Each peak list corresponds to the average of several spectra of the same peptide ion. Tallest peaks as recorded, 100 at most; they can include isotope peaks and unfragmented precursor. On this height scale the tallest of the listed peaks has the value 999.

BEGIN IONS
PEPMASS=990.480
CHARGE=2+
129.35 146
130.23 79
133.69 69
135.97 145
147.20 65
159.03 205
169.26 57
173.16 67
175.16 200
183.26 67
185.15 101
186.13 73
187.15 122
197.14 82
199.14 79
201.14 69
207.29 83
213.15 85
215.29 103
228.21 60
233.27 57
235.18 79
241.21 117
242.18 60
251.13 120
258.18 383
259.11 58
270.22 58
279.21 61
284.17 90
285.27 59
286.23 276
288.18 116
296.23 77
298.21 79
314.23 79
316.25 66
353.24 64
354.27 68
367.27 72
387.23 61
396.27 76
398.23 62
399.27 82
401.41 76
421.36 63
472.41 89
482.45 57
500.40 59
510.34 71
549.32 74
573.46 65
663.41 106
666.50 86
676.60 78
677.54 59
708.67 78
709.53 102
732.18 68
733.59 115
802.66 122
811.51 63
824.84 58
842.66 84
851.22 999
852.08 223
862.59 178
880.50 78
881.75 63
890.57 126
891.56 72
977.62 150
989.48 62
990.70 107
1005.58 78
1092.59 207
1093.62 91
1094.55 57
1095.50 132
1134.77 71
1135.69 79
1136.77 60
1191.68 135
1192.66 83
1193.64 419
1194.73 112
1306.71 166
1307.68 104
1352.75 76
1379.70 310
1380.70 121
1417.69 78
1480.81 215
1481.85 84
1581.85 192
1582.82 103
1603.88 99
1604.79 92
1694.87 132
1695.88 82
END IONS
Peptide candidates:
- WVLTTWTDDEC(cam)TAILR | almost certain, 99%
Mods: carbamidomethylation on C11; Formula: C88H134N22O28S; Calculated mass: 1978.9459 Da
Matched peaks: 1193.64 y10, 258.18 a2, 1379.70 y11, 286.23 b2, 1480.81 y12, 1092.59 y9, 175.16 y1, 1581.85 y13, 862.59 y7, 977.62 y8, 1694.87 y14, 1380.70 y11 isotope, 288.18 y2, 733.59 y6, 1194.73 y10 isotope, 1582.82 y13 isotope, 1093.62 y9 isotope, 472.41 y4, 1481.85 y12 isotope, 1695.88 y14 isotope, 399.27 b3, 401.41 y3, 500.40 b4, 270.22 y2-18, 482.45 b4-18

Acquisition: Taxonomy: Zea mays. The experiment used HCD for fragmentation. Fragment tolerance: 0.5 m/z.